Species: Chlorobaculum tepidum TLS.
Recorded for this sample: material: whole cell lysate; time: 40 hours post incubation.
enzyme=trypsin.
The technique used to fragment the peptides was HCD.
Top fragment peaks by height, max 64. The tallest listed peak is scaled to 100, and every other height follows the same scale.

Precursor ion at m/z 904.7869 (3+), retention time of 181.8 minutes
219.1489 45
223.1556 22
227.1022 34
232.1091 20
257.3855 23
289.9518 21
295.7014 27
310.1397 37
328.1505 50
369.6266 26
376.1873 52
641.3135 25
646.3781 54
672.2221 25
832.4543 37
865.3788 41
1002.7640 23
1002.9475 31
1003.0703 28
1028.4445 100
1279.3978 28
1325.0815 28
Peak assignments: {"1028.4445": "b9", "646.3781": "y6", "328.1505": "int(PET)", "865.3788": "b8", "832.4543": "y7", "310.1397": "int(PET-H2O)", "641.3135": "int(PETIAE)", "223.1556": "a2"}
Rank 1: HIAENDGQYPETIAEVIWGLDTIK
Estimated confidence: 60%
Close rivals: other [40%]
Neutral mass: 2711.339 Da